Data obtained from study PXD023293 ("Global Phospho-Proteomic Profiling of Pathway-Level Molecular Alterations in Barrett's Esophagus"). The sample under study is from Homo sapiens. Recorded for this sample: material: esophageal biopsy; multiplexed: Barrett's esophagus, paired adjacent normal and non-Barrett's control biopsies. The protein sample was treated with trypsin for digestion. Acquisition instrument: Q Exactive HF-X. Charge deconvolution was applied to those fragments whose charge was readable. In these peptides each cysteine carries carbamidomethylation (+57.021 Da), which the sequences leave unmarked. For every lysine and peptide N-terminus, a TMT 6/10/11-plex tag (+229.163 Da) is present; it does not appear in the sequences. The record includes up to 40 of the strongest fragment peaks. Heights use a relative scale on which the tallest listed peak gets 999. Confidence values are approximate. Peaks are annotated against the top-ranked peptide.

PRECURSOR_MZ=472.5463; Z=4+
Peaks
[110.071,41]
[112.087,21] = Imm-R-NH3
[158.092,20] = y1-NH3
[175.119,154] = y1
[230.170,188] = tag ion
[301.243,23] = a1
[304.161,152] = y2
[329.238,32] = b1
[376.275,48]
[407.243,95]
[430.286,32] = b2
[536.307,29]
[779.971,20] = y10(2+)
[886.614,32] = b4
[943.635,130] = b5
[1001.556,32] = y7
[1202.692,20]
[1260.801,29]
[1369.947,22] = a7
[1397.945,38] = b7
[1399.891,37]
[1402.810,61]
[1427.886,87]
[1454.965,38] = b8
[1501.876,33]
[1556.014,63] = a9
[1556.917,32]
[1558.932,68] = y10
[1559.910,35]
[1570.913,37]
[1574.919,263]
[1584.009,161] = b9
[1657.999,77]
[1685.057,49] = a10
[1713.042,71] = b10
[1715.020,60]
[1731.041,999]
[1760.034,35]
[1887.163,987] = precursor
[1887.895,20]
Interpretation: VTVKGPKGEER
ID confidence: 0.99
Precursor mass error: +0.2 ppm
Intensity explained: 53%
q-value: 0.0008
Source protein: Filamin-A (FLNA, P21333)
Precursor neutral mass: 1886.156 Da